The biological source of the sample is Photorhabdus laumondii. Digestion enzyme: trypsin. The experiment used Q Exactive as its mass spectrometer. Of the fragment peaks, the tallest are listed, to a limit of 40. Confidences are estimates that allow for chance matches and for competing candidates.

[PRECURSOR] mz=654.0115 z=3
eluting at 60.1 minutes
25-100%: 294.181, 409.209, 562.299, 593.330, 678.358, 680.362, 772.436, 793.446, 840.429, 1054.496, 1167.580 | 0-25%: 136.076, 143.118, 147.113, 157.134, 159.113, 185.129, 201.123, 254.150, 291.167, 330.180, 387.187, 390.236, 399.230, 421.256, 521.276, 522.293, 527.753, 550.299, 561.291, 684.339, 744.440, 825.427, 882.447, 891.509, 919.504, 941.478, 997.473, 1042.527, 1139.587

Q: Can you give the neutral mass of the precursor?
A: Evaluating 3 × (m/z − 1.00728) gives 1959.013 Da.

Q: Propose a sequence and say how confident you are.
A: ALVHEQFGDGIISAIDFK (99%)

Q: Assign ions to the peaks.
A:
* 680.36 = y6
* 793.45 = y7
* 1054.50 = b10
* 294.18 = y2
* 409.21 = y3
* 593.33 = y5
* 1167.58 = b11
* 678.36 = b6
* 522.29 = y4
* 550.30 = b5
* 825.43 = b7
* 147.11 = y1
* 997.47 = b9
* 157.13 = a2
* 201.12 = internal IS
* 421.26 = b4
* 1139.59 = a11
* 387.19 = internal SAID
* 882.45 = b8
* 527.75 = b10++
* 185.13 = b2
* 399.23 = internal DGII

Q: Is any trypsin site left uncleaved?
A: No site was missed.

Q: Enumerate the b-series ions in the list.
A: b2, b4, b5, b6, b7, b8, b9, b10 and b11.

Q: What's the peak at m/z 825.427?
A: The peak at m/z 825.427 is b7: the first 7 residues (ALVHEQF), charge 1+.

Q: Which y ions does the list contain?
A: y1, y2, y3, y4, y5, y6 and y7.